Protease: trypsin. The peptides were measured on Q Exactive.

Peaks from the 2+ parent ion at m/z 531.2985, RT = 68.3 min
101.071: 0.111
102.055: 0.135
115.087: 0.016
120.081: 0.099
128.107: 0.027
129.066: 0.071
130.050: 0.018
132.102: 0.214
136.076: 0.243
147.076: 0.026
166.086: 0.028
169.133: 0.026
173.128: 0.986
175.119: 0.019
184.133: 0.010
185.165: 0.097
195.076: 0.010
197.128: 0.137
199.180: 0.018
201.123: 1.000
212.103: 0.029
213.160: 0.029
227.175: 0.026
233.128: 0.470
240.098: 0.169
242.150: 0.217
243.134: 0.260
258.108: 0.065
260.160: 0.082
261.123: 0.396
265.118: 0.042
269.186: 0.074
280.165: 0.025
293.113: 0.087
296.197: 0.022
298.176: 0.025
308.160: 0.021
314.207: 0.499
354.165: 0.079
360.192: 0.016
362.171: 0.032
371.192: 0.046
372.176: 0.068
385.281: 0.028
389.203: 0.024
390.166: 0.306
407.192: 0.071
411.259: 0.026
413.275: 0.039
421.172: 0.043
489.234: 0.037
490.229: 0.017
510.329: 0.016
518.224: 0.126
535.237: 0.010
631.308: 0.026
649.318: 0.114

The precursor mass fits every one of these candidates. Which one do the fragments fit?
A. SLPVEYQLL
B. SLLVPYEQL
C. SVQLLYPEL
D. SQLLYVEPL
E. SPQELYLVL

Choice B, SLLVPYEQL.

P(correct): 0.99
Peak labels:
m/z 101.071: imm. Q
m/z 102.055: imm. E
m/z 132.102: y1
m/z 136.076: imm. Y
m/z 169.133: int(VP-CO)
m/z 173.128: a2
m/z 185.165: int(LV-CO)
m/z 197.128: int(VP)
m/z 199.180: int(LL-CO)
m/z 201.123: b2
m/z 213.160: int(LV)
m/z 227.175: int(LL)
m/z 233.128: int(PY-CO)
m/z 240.098: int(EQ-H2O)
m/z 242.150: y2-H2O
m/z 243.134: y2-NH3
m/z 258.108: int(EQ)
m/z 260.160: y2
m/z 261.123: int(PY)
m/z 265.118: int(YE-CO)
m/z 293.113: int(YE)
m/z 296.197: b3-H2O
m/z 314.207: b3
m/z 360.192: int(VPY)
m/z 371.192: y3-H2O
m/z 372.176: y3-NH3
m/z 385.281: a4
m/z 389.203: y3
m/z 390.166: int(PYE)
m/z 413.275: b4
m/z 421.172: int(YEQ)
m/z 489.234: int(VPYE)
m/z 510.329: b5
m/z 518.224: int(PYEQ)
m/z 535.237: y4-NH3
m/z 631.308: y5-H2O
m/z 649.318: y5